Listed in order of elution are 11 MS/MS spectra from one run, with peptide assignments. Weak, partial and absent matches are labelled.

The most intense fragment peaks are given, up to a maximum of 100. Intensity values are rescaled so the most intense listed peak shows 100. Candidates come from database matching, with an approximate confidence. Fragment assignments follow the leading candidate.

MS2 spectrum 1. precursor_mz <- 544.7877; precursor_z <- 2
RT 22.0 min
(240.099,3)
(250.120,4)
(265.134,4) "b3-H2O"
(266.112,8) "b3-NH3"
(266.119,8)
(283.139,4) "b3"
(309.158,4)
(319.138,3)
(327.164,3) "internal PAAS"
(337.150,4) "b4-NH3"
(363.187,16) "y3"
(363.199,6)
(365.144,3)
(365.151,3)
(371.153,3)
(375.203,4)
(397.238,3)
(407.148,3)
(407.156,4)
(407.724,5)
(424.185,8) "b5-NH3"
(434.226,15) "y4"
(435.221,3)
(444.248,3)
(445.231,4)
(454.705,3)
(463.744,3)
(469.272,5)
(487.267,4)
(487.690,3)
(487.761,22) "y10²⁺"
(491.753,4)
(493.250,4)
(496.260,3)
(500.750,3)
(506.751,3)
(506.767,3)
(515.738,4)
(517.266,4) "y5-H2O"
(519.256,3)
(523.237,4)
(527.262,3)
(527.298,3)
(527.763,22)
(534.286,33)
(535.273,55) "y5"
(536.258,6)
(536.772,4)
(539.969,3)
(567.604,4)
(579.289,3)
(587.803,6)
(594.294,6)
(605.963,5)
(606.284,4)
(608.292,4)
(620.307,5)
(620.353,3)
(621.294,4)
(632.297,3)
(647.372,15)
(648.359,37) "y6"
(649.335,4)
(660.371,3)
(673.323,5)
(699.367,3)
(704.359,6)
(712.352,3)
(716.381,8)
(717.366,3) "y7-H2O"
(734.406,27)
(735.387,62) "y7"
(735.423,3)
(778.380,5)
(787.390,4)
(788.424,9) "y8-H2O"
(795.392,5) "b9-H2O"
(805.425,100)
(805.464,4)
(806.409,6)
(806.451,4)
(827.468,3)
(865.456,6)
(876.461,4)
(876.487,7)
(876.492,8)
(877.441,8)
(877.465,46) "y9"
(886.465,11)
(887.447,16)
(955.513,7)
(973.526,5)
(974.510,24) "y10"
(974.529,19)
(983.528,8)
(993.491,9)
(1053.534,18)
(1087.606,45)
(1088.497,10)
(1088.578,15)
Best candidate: NPAASITASQ[+0.9840]K 98%
PTMs: deamidation on Q10
Chemical formula: C45H77N13O18
Mass error: +9.1 ppm

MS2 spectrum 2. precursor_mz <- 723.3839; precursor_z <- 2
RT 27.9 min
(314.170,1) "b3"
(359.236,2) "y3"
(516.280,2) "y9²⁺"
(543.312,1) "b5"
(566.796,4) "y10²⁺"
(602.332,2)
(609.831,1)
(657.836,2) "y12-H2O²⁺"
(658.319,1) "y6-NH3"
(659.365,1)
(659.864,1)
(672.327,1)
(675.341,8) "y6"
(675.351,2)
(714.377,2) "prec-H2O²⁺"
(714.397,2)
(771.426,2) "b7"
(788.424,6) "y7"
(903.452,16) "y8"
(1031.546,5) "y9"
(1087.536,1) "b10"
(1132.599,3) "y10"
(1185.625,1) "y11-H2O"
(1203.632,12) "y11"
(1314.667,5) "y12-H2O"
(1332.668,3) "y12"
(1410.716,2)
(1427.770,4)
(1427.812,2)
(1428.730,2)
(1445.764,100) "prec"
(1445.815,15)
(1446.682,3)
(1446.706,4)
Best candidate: LEATKDISNN[+0.9840]ALR 85% / LEATKDISN[+0.9840]NALR 10%
The fragments leave the site open.
PTMs: deamidation on N10
Chemical formula: C60H104N18O23
Mass error: +0.7 ppm
Taxon: Chryseobacterium nematophagum

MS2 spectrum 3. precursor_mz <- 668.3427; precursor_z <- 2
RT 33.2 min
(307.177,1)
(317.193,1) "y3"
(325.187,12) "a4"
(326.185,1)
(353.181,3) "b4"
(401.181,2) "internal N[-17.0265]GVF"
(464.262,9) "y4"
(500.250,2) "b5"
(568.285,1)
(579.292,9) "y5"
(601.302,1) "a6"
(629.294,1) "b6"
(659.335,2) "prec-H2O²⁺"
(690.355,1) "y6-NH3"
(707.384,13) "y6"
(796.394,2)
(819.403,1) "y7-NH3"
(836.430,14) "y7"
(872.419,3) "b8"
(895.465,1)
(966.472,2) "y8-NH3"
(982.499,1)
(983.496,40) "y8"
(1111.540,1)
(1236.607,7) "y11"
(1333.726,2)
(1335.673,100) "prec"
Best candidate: VN[-17.0265]GVFEKDFAAR 70%

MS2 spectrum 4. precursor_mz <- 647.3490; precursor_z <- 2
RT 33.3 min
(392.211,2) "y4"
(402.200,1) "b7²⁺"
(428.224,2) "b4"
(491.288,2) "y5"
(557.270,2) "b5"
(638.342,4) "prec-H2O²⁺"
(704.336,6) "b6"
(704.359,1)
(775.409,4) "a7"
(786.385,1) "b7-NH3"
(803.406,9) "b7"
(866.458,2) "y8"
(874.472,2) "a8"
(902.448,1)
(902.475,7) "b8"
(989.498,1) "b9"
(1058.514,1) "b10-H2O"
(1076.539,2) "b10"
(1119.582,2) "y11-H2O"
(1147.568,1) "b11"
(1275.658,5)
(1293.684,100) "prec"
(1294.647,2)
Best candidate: RVGDEFVVSSAK 99%
PTMs: none
Chemical formula: C56H92N16O19
Mass error: +8.5 ppm

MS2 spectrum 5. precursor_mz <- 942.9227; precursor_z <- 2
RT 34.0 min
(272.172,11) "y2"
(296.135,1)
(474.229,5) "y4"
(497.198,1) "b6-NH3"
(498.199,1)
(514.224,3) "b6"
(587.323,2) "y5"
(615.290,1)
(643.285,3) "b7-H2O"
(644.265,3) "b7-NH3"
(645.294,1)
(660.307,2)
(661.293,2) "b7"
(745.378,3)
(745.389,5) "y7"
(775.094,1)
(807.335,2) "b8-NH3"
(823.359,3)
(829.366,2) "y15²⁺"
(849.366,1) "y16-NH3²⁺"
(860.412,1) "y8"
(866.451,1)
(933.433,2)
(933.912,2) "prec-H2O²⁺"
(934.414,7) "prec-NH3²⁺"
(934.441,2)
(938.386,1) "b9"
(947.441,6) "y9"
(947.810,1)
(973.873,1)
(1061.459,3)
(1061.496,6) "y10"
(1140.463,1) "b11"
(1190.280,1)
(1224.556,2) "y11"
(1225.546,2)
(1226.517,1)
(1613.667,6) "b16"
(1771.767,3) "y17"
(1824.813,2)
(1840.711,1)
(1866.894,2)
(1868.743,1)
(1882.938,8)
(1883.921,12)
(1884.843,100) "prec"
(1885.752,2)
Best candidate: LGGGN[+0.9840]NFYNSN[+0.9840]GTLSDPR 65% / LGGGNN[+0.9840]FYNSN[+0.9840]GTLSDPR 30%
The fragments leave the site open.
Taxon: Chryseobacterium nematophagum

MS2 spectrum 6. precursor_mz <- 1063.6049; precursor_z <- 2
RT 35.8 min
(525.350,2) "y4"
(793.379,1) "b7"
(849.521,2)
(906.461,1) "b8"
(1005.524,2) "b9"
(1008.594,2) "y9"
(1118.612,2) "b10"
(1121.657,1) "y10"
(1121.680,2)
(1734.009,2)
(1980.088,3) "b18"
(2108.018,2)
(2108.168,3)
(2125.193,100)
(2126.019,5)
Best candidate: IYDESGKLVLSAPLN[+0.9840]IHKK 65% / IYDESGKLVLSAPLNIHKK with an M+1 precursor 5%
A deamidated peptide is hard to tell from a heavier isotope of the unmodified one.

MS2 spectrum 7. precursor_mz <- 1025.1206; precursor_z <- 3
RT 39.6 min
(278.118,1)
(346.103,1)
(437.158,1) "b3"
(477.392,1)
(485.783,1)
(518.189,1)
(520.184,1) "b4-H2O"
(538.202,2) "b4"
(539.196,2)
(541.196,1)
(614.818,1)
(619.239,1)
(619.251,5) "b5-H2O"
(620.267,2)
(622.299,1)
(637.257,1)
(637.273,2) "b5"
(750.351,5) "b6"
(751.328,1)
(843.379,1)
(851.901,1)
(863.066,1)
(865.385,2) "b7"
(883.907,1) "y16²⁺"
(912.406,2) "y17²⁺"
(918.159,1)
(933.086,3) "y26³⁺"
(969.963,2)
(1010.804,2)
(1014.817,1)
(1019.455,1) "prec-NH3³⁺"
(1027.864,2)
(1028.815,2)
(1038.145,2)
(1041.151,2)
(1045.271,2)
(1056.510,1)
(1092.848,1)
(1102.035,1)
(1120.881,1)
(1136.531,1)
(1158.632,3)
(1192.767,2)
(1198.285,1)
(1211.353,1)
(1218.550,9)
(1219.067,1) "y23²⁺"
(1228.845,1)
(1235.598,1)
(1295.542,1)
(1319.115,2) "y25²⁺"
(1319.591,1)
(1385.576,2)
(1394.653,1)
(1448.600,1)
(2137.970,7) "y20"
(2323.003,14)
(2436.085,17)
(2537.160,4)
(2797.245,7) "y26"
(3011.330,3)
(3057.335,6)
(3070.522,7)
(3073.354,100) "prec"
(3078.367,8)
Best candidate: FEC[+57.0215]TVIDAAQN[+0.9840]GVM[+15.9949]DSSSRPNADDSTLR 70% / FEC[+57.0215]TVIDAAQ[+0.9840]NGVM[+15.9949]DSSSRPNADDSTLR 15%
The fragments leave the site open.

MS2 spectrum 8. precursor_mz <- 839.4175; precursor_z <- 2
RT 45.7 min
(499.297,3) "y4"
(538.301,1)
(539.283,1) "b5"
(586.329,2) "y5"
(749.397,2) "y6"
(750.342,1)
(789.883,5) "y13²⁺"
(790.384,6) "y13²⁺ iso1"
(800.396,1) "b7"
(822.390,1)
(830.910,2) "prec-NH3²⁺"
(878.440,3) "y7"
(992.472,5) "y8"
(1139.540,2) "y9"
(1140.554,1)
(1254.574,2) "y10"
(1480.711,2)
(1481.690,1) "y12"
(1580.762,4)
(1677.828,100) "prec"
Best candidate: VPNLN[+0.9840]FNEYSPINR 95%
PTMs: deamidation on N5
Chemical formula: C75H112N20O24
Mass error: +2.7 ppm
Taxon: Chryseobacterium nematophagum

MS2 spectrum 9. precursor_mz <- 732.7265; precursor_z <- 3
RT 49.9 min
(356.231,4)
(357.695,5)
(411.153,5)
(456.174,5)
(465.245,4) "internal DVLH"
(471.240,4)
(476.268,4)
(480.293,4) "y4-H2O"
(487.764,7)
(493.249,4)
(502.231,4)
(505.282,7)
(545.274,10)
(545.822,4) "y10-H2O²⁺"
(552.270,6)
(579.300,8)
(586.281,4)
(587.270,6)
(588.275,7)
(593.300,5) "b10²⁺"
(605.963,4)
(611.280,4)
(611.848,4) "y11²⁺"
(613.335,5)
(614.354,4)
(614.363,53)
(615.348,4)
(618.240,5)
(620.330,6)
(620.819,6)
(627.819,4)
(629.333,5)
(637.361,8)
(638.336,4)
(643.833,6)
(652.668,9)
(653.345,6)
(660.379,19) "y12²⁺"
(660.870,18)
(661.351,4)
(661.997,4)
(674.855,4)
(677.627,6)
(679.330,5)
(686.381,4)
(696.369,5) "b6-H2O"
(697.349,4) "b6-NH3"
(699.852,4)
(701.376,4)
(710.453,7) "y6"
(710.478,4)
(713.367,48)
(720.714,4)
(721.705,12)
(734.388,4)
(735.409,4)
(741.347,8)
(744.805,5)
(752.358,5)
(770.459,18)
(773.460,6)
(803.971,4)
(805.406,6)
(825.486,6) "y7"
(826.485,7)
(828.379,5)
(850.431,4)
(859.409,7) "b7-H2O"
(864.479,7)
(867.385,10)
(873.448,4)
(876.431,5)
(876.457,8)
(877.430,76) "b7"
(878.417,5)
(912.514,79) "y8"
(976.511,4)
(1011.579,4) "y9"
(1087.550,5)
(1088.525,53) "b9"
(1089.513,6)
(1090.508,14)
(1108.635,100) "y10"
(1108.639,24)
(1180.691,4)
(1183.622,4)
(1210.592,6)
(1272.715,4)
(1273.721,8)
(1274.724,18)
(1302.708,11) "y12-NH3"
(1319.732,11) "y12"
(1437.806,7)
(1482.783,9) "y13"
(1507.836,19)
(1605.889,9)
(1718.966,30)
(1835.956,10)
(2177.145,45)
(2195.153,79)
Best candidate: KDDIQ[+0.9840]LYPNPVSDVLHITK 80%

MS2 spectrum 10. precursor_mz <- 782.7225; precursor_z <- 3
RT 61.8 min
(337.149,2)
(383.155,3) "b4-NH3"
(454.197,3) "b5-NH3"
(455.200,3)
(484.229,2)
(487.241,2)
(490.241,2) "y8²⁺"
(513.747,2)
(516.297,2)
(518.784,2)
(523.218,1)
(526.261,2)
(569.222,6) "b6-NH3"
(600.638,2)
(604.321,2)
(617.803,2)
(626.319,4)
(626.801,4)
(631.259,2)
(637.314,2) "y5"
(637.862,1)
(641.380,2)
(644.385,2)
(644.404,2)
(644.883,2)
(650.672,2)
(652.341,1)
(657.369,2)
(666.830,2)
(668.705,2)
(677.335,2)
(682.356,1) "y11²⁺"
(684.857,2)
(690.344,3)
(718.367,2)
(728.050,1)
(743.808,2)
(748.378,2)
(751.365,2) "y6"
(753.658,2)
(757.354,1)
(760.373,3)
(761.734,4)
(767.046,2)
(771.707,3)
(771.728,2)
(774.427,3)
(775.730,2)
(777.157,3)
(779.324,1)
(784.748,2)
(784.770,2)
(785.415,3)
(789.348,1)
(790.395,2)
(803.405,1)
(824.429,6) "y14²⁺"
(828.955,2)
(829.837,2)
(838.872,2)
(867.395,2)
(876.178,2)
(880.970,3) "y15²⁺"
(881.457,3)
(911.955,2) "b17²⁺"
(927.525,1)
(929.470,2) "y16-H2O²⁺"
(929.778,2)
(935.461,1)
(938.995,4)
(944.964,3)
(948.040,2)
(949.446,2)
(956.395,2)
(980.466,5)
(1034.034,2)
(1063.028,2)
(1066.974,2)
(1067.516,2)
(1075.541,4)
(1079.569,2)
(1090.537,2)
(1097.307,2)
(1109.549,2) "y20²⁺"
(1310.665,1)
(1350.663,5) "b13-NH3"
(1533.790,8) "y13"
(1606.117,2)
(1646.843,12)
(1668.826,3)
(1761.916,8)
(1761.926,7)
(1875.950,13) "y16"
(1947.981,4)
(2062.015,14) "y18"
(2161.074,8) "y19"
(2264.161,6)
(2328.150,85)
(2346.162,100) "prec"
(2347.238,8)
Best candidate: QGVDADINGLRQ[+0.9840]VLDNLTM[+15.9949]EK 85%
PTMs: deamidation on Q12 and oxidation on M19
Chemical formula: C97H164N28O37S
Mass error: -3.2 ppm
Taxon: Homo sapiens

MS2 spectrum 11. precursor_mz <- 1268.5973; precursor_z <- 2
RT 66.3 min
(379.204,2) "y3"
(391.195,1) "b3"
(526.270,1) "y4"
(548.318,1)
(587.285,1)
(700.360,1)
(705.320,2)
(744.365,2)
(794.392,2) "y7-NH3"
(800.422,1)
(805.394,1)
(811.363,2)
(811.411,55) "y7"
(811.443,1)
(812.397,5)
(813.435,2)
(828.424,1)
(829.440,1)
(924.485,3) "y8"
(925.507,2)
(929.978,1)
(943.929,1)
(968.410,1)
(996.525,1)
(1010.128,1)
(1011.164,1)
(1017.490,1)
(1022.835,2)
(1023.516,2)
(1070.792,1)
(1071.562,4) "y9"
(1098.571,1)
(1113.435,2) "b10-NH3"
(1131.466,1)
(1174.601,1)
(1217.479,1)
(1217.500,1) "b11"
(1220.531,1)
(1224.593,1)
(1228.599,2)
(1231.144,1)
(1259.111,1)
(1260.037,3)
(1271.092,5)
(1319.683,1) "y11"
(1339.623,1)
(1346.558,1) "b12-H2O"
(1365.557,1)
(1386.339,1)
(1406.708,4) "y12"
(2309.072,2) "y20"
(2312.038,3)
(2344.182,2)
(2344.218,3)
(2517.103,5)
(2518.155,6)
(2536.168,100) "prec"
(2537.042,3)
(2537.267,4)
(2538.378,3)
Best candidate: LNYN[+0.9840]SGTDTYSFTFIPTSFFGR 70% / LN[+0.9840]YNSGTDTYSFTFIPTSFFGR 5%
The fragments leave the site open.

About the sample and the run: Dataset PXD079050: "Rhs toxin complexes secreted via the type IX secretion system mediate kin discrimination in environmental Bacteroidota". Origin (species): Chryseobacterium nematophagum. Sample conditions: material: culture supernatant (secreted proteins); genotype: wild type; time: overnight culture; extract: TCA precipitation. Protein digestion was performed with trypsin. The mass spectrometer used for acquisition was timsTOF HT.